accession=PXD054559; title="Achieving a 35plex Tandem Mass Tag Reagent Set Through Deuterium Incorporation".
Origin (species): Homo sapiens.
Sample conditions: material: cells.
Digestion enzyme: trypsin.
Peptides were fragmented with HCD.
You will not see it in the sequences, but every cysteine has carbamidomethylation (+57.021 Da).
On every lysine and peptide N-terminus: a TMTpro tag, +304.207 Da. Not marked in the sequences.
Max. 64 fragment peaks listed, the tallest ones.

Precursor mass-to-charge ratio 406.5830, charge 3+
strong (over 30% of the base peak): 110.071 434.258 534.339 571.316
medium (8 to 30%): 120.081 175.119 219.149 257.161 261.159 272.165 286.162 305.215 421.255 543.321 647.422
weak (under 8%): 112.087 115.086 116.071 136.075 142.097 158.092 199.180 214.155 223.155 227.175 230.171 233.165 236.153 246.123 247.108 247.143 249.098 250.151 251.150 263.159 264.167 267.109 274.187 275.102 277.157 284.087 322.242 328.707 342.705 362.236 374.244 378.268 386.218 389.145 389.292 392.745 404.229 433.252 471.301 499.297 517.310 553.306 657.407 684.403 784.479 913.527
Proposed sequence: EHLLFVR
Match probability: 99%
Modifications: only the fixed ones
Chemical formula: C51[13C]7H93N13[15N]2O13
Monoisotopic mass: 1216.7253 Da
Assigned peaks: Imm-H (110.071); b1 (434.258); y4 (534.339); b2 (571.316); y1 (175.119); b2++ (286.162); y3 (421.255); y5 (647.422); Imm-F (120.081); a2 (543.321); y2-NH3 (257.161); intact tag (305.215); int FV-CO (219.149); int LF (261.159); y3-NH3 (404.229); y1-NH3 (158.092); int LF-CO (233.165); y6 (784.479); y2 (274.187); int FV (247.143); int LL-CO (199.180); int LL (227.175); y6++ (392.745); b3++ (342.705); int HL-CO (223.155); int HL (251.150); Imm-R-NH3 (112.087); y4-NH3 (517.310); int LLF (374.244); b3 (684.403); b2-H2O (553.306); b2-H2O++ (277.157)